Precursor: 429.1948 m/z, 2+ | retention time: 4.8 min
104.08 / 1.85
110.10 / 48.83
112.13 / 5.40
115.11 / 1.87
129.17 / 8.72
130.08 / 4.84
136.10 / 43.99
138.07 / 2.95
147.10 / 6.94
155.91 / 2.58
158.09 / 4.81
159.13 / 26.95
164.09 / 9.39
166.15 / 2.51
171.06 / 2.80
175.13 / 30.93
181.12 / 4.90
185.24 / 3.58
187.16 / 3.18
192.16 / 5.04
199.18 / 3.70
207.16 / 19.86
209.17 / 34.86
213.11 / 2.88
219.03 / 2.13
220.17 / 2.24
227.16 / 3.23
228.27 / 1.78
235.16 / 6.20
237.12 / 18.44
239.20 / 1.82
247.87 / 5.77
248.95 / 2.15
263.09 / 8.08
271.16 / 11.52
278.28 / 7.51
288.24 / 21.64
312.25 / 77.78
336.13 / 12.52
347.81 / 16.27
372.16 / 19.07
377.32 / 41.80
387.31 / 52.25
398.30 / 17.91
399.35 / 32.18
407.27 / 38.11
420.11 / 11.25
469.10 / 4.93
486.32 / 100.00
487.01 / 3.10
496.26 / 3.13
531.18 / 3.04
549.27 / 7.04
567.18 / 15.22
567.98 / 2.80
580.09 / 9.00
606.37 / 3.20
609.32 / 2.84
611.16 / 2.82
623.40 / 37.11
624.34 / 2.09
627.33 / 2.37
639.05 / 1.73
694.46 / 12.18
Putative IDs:
1. YNVSC[Carbamidomethyl]SK	65%
Precursor neutral mass: 856.375 Da
Fragment annotation: 377.32 [b3]; 347.81 [y6^2+]; 694.46 [y6]; 420.11 [precursor-H2O^2+]; 129.17 [y1-H2O]; 278.28 [b2]; 147.10 [y1]; 606.37 [b5-H2O]

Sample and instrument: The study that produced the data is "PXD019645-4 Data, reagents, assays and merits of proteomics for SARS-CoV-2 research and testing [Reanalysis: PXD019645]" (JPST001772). The proteins underwent trypsin digestion. Spectrometer: Orbitrap Fusion Lumos. The fragment scans are low resolution (about ±0.5 m/z).